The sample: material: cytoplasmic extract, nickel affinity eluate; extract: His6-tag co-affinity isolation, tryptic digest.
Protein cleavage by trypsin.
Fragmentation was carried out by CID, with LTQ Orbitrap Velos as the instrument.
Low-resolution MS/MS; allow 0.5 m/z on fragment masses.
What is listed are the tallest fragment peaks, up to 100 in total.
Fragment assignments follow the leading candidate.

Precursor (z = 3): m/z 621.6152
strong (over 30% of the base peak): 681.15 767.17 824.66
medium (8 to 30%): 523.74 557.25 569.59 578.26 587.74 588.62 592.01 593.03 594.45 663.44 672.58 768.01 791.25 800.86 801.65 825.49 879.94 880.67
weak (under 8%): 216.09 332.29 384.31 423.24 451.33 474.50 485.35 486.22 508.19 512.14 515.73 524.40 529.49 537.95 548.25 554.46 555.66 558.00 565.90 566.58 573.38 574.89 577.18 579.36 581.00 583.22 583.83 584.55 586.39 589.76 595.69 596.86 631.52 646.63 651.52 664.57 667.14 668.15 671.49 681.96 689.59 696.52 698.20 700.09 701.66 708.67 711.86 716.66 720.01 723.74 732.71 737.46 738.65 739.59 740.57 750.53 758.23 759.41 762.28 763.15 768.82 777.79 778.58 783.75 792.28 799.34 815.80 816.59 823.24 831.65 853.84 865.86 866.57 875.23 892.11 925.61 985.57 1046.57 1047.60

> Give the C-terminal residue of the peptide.
Arginine [R].

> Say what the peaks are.
- y3, 451.33
- y5, 663.44
- y9, 1046.57
- y9^2, 523.74
- y10^2, 587.74
- y11^2, 681.15
- y13^2, 767.17
- y14^2, 824.66
- b2, 216.09
- b11-H2O^2, 592.01
- y5 iso1, 664.57
- y9 iso1, 1047.60

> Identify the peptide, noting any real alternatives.
  NTDGDWKPNGDPDYLR - 99%

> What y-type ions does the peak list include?
y3, y5, y9, y10, y11, y13 and y14.

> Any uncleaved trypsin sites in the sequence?
Zero missed sites.

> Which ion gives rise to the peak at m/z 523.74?
m/z 523.74, ion y9^2, the last 9 residues (PNGDPDYLR), charge 2+.

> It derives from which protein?
Aldo/keto reductase (FQA18_04220, A0A558GDR2), residues 95 to 110 (not unique: other genes encoding it, 2).